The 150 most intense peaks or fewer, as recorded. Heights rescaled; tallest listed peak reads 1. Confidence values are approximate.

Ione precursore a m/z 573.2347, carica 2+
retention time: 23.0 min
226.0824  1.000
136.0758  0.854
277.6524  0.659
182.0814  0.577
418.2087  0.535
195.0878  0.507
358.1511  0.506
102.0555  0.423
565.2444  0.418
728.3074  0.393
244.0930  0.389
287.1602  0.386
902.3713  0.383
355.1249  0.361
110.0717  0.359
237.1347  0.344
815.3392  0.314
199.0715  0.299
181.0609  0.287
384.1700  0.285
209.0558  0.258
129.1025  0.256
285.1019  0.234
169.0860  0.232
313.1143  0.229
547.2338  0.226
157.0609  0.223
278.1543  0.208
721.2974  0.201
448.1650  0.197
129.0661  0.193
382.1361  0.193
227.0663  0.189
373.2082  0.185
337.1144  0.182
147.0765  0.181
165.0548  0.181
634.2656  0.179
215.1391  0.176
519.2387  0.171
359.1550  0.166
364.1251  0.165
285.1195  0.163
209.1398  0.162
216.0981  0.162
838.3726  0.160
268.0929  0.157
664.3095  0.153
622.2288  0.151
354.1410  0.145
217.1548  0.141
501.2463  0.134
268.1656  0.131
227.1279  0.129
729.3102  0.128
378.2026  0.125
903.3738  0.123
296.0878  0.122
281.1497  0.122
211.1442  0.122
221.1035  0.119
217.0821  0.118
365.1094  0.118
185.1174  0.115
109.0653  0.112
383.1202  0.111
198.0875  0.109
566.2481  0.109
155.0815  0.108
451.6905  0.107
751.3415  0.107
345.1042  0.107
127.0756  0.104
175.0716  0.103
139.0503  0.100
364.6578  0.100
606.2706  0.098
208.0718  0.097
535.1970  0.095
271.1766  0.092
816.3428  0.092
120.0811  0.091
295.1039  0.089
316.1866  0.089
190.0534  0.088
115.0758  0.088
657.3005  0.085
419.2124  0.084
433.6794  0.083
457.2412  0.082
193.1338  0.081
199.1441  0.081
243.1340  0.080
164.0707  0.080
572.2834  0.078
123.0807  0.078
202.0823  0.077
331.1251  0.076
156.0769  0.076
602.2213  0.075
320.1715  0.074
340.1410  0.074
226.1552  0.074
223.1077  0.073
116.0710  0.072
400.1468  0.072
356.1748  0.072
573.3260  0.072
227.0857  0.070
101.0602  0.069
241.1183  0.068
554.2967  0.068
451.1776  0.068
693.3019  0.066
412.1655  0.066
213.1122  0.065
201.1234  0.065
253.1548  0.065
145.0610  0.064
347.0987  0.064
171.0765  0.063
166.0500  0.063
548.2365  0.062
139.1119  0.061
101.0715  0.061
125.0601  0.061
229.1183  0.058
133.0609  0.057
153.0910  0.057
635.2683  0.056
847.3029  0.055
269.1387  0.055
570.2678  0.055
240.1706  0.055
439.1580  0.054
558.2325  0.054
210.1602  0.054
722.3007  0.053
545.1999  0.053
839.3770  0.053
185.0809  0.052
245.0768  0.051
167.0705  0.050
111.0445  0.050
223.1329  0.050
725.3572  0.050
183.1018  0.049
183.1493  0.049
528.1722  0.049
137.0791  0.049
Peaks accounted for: 182.0814 [y_1 +Y]; 281.1497 [y_2 +V]; 418.2087 [y_3 +H]; 565.2444 [y_4 +M[Oxidation]]; 728.3074 [y_5 +Y]; 364.6578 [y_5^2]; 815.3392 [y_6 +S]; 902.3713 [y_7 +S]; 451.6905 [y_7^2]; 244.0930 [b_2 +EN]; 331.1251 [b_3 +S]; 164.0707 [y_1-H2O]; 501.2463 [y_4-CH4SO]; 547.2338 [y_4-H2O]; 664.3095 [y_5-CH4SO]; 751.3415 [y_6-CH4SO]; 838.3726 [y_7-CH4SO]; 226.0824 [b_2-H2O]; 227.0663 [b_2-NH3]; 313.1143 [b_3-H2O]; 400.1468 [b_4-H2O]; 847.3029 [b_7-H2O]; 102.0555 [a_1]; 216.0981 [a_2]; 384.1700 [internal M[Oxidation]HV]; 448.1650 [internal YM[Oxidation]H]; 535.1970 [internal SYM[Oxidation]H]; 110.0717 [immonium H]; 136.0758 [immonium Y]; 137.0791 [immonium Y iso1]; 227.0857 [b_2-H2O iso1]; 419.2124 [y_3 iso1]; 548.2365 [y_4-H2O iso1]; 566.2481 [y_4 iso1]; 729.3102 [y_5 iso1]; 816.3428 [y_6 iso1]; 839.3770 [y_7-CH4SO iso1]; 903.3738 [y_7 iso1]
Top candidate: ENSSYM[Oxidation]HVY, confident
Modified residues: oxidation on M6
Molecular formula: C49H68N12O18S
Monoisotopic mass: 1144.4495 Da
Cleavages seen: 7 of 8
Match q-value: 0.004
Organism: Mus musculus
Neutral mass: 1144.455 Da
Residues the ladder does not order: E1-N2

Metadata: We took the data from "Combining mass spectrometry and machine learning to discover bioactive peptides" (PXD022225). Organism: Mus musculus. Sample conditions: material: brain; strain: C57BL/KS; genotype: Lepr db/+; health: lean control; time: age 15 weeks. Data were acquired on peptides that had not been treated with a protease. Fragment ions were generated by HCD.